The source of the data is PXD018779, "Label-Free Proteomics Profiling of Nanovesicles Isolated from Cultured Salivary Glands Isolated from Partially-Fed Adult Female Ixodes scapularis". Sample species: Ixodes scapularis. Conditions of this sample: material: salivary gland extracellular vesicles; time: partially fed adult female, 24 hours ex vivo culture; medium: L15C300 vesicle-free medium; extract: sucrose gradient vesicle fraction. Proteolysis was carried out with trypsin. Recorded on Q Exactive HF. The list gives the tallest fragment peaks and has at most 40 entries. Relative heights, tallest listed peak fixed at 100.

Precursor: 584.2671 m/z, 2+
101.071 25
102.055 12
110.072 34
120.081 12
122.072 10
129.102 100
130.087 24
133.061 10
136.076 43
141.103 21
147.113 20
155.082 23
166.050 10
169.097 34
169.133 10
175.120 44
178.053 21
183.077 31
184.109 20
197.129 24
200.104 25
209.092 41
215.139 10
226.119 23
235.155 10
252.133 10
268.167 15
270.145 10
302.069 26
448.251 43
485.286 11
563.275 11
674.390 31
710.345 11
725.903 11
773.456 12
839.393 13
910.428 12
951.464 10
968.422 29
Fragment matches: y1 +R = 175.120 | y4 +SVS = 448.251 | y5 +D = 563.275 | y6 +F = 710.345 | y7 +E = 839.393 | y8 +E = 968.422 | b2 +AQ = 200.104 | b2-NH3 = 183.077 | imm Q = 101.071 | imm E = 102.055 | imm F = 120.081
Plausible peptides: {"AQEEFDSVSR": "near certain"}
Mods: none
Precursor error: -0.6 ppm
Share of listed intensity explained: 29%
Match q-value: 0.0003
Observed mass: 1166.520 Da
Stretches of unproven order: A1-Q2, S7-S9